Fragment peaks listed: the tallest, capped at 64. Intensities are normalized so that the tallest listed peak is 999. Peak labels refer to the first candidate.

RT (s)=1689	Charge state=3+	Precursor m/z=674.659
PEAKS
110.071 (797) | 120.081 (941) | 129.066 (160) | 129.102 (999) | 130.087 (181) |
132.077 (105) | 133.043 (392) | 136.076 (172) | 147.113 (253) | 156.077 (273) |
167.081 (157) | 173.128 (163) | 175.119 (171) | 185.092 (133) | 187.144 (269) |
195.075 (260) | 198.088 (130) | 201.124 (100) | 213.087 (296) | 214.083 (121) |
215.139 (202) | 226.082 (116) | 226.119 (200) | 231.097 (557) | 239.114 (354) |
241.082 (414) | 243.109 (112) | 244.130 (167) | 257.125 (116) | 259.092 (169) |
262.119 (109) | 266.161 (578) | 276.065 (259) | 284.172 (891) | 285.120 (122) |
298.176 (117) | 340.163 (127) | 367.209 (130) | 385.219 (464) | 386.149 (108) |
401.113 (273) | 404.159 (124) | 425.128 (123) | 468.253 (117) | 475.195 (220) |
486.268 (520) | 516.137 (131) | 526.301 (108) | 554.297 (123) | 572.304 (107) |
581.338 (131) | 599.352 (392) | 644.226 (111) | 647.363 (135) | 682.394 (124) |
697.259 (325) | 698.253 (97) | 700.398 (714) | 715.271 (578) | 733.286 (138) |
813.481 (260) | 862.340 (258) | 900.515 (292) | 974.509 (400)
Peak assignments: 147.11: y1 +K, 284.17: y2 +H, 385.22: y3 +T, 486.27: y4 +T, 599.35: y5 +L, 700.40: y6 +T, 813.48: y7 +L, 900.52: y8 +S, 259.09: b2 +EE, 733.29: b6, 129.10: y1-H2O, 130.09: y1-NH3, 266.16: y2-H2O, 367.21: y3-H2O, 468.25: y4-H2O, 581.34: y5-H2O, 682.39: y6-H2O, 241.08: b2-H2O, 401.11: b3-H2O, 516.14: b4-H2O, 715.27: b6-H2O, 862.34: b7-H2O, 231.10: a2, 173.13: internal SL-CO, 187.14: internal LT-CO, 201.12: internal SL, 215.14: internal LT, 239.11: internal TH, 243.11: internal NQ, 244.13: internal DK, 262.12: internal FN, 276.07: internal C(cam)D, 340.16: internal TTH, 404.16: internal C(cam)DK, 475.20: internal C(cam)DKA, 110.07: imm(H), 120.08: imm(F), 133.04: imm(C(cam))
Best match: EEC(cam)DKAFNQSLTLTTHK (0.99)
Mods: carbamidomethylation on C3
Formula: C85H136N24O31S
Explained intensity: 75%
Measured neutral mass: 2020.955 Da
Order not fixed by the main ion series: C3-A6, F7-Q9

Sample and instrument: Conditions of this sample: run type: standard. Fragmentation technique: HCD. The sample consists of synthetic peptides.